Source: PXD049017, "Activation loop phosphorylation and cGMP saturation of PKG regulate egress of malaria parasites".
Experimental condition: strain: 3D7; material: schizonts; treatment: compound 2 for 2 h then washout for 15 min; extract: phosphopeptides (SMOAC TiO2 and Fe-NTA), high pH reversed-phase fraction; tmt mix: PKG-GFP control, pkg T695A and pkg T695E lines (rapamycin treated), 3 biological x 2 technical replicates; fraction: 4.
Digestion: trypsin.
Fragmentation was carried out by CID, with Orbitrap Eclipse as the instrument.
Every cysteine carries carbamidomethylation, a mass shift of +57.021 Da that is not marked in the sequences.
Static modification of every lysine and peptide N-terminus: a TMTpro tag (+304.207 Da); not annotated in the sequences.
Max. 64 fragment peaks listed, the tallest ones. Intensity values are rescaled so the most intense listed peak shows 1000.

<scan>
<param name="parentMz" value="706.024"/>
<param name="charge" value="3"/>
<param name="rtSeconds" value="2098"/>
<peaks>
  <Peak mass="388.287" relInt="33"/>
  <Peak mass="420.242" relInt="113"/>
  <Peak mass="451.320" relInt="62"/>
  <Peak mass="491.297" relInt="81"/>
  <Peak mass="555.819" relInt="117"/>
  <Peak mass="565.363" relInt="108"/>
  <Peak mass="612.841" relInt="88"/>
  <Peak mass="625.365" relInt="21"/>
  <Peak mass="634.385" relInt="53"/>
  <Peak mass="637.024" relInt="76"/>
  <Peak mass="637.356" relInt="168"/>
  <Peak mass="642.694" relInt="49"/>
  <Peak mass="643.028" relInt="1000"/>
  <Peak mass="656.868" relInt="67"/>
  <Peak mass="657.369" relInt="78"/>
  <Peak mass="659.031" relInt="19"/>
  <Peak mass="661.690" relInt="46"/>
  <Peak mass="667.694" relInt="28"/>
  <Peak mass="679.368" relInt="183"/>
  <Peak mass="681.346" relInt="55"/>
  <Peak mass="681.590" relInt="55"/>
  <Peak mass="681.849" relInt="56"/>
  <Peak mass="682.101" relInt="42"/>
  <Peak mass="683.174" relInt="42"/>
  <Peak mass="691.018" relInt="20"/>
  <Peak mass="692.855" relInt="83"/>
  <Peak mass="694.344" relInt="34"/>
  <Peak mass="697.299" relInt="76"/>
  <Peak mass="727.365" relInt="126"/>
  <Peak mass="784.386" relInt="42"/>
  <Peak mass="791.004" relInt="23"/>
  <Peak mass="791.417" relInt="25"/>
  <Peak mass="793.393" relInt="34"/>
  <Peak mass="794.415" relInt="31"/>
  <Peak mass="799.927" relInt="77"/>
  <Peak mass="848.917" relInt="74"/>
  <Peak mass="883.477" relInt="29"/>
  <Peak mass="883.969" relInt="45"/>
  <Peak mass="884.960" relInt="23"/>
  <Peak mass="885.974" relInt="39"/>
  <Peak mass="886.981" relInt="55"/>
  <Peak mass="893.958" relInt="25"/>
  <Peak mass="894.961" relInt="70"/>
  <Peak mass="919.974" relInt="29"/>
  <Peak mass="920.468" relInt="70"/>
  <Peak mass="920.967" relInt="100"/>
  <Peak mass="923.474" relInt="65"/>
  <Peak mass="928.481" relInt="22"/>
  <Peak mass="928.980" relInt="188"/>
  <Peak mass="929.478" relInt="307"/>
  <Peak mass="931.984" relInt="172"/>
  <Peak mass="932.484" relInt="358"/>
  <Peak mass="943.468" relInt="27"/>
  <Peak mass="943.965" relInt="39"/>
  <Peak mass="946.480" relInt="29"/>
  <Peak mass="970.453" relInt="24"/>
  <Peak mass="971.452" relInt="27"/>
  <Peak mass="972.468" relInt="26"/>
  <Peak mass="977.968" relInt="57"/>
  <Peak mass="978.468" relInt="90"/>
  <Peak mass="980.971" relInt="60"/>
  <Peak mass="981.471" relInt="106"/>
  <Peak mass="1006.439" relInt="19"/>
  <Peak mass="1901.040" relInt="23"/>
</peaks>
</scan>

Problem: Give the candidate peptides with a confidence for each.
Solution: DKEENCS[Phospho]NK
How sure: 99%

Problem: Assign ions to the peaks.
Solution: b1 (420.242), y1 (451.320), b3++ (491.297), b4++ (555.819), y2 (565.363), b5++ (612.841), y3-H3PO4 (634.385), b6++ (692.855), b7-H3PO4++ (727.365), b8-H3PO4++ (784.386), y4-H3PO4 (794.415), y8-H3PO4++ (799.927), y8++ (848.917), y5 (1006.439)